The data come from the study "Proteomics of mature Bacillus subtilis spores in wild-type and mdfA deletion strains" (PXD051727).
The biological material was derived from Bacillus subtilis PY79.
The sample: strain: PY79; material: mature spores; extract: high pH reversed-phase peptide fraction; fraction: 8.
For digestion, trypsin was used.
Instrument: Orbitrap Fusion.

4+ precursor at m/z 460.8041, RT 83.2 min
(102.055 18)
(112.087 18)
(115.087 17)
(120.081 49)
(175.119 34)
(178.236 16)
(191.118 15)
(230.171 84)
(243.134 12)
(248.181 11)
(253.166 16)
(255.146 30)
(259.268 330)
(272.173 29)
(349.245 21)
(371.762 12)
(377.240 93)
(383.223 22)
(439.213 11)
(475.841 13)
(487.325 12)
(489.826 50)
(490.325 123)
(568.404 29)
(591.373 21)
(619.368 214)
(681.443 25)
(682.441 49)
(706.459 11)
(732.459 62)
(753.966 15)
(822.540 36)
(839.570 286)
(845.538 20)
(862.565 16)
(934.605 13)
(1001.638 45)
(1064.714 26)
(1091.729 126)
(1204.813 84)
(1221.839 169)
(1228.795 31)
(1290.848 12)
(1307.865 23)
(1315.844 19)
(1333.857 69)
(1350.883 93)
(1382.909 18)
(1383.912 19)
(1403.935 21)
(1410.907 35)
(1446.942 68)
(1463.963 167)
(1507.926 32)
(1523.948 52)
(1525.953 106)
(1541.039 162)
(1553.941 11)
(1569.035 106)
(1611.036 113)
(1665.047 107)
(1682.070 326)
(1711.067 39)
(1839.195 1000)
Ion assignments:
102.06,imm E
112.09,imm R-NH3
120.08,imm F
175.12,y1
230.17,cleaved tag
243.13,internal LE
255.15,y2-NH3
272.17,y2
349.25,a1
371.76,y4 2+
377.24,b1
489.83,y6-NH3 2+
490.33,b2
568.40,internal PLK(+229.16)
591.37,a3
619.37,b3
732.46,b4
822.54,y5-NH3
839.57,y5
845.54,b5
1001.64,b6
1091.73,y7-NH3
1204.81,y8-NH3
1221.84,y8
1333.86,y9-NH3
1350.88,y9
1446.94,y10-NH3
1463.96,y10
1541.04,a9
1569.04,b9
Sequence: (+229.16)-FLELLRPLK(+229.16)PR
Confidence: almost certain, 99%
Chemical formula: C82[13C]8H152N20[15N]2O18; Precursor mass error: +0.5 ppm; Cleavages seen: 9 of 10; Source protein: Bifunctional cytochrome P450/NADPH--P450 reductase 1 (cypD, O08394); Location: 830-840; Measured neutral mass: 1839.187 Da